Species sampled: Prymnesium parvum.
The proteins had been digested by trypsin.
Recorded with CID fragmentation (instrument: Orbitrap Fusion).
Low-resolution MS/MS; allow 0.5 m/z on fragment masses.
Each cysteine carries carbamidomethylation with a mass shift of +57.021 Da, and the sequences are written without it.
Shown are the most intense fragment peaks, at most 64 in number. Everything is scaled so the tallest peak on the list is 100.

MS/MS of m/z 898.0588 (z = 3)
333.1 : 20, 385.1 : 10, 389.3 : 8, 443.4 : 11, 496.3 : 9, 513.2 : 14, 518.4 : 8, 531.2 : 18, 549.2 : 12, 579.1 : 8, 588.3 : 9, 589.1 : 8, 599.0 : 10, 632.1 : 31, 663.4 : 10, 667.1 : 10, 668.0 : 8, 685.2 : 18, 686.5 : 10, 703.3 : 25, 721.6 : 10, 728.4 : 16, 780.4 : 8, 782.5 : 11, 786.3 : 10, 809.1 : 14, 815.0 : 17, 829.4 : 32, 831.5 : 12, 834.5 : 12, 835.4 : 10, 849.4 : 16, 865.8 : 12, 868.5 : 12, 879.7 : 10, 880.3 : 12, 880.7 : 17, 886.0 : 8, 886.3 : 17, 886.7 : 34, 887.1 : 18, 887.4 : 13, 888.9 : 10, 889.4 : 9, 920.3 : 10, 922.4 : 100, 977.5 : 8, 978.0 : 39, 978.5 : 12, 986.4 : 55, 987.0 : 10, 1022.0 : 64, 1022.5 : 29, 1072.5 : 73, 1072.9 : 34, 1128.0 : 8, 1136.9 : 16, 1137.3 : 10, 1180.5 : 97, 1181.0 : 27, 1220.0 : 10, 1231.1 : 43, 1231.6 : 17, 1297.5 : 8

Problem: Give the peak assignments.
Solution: 333.1 (b(3)+), 531.2 (b(5)-H2O+), 549.2 (b(5)+), 599.0 (y(12)++), 685.2 (y(14)++), 703.3 (b(7)-H2O+), 728.4 (y(15)++), 786.3 (y(16)++), 829.4 (y(17)++), 849.4 (b(8)+), 868.5 (y(9)+), 886.7 (y(18)++), 920.3 (b(9)+), 922.4 (y(19)++), 986.4 (y(20)++), 1022.0 (y(21)++), 1072.5 (y(22)++), 1128.0 (y(23)-H2O++), 1137.3 (y(23)++), 1180.5 (y(24)++), 1231.1 (y(25)++), 1297.5 (y(13)+)

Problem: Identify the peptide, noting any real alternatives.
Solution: CATSETAQADSDSATSQLHAANADAAK
Estimated confidence: 99%

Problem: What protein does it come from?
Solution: COPI associated protein (AB1Y20_019011, A0AB34JTX7), residues 136 to 162.

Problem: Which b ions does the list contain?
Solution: b3, b5, b8 and b9.

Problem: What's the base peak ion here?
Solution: The peak at m/z 922.4 is y(19)++: the last 19 residues (ADSDSATSQLHAANADAAK), charge 2+.